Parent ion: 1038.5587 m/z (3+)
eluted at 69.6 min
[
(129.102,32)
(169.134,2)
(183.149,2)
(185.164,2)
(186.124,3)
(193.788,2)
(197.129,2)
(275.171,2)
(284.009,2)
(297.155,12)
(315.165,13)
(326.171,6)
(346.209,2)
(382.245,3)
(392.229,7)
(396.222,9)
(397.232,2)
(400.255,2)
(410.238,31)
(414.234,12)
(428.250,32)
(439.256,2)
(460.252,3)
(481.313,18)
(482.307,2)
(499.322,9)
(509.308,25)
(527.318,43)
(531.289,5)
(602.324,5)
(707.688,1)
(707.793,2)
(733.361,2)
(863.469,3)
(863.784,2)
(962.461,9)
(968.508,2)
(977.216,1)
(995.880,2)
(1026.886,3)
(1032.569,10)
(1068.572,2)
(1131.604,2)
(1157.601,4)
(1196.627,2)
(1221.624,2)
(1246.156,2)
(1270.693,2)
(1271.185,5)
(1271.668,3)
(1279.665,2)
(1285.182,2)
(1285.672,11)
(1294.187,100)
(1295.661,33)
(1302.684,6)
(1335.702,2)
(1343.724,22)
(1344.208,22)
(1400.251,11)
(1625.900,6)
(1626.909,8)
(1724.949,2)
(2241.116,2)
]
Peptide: EGKIVPVEITISLLKREMDQTMAANAQK, 90%
Elemental formula: C134H233N37O43S2; Theoretical neutral mass: 3112.6624 Da; Matched intensity: 69%; From protein: UMP-CMP kinase (CMPK1, P30085); Location: 59-86; Organism: Homo sapiens; Precursor neutral mass: 3112.654 Da
Matched peaks: {"275.17": "y2", "346.21": "y3", "460.25": "y4", "531.29": "y5", "602.32": "y6", "733.36": "y7", "962.46": "y9", "1131.60": "y20++", "1294.19": "y23++", "1343.72": "y24++", "1400.25": "y25++", "315.17": "b3", "428.25": "b4", "527.32": "b5", "129.10": "y1-H2O", "1285.18": "y23-H2O++", "1285.67": "y23-NH3++", "297.16": "b3-H2O", "410.24": "b4-H2O", "509.31": "b5-H2O", "400.26": "a4", "499.32": "a5", "1032.57": "precursor-H2O+++", "169.13": "int(VP-CO)", "186.12": "int(GK)", "197.13": "int(VP)", "326.17": "int(PVE)", "439.26": "int(PVEI)"}

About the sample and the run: The sample was taken from Homo sapiens. The proteins had been digested by trypsin. Fragmentation was carried out by HCD.